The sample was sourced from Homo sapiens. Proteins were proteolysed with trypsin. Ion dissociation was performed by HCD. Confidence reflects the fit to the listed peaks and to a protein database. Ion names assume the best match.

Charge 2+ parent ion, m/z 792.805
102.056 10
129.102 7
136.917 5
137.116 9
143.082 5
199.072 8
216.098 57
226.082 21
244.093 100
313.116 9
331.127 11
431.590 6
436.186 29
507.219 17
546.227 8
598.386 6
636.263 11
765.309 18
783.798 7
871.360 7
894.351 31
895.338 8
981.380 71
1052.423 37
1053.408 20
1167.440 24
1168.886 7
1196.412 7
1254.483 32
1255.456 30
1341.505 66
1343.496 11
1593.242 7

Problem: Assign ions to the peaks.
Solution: y3 (436.186), y4 (507.219), y5 (636.263), y6 (765.309), y7 (894.351), y8 (981.380), y9 (1052.423), y10 (1167.440), y11 (1254.483), y12 (1341.505), b2 (244.093), b3 (331.127), y1-H2O (129.102), b2-H2O (226.082), b3-H2O (313.116), a2 (216.098), precursor-H2O++ (783.798), imm(E) (102.056)

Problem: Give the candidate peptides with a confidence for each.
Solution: NESSN(+0.98)ASEEEAC(+57.02)EK
Reliability: 0.99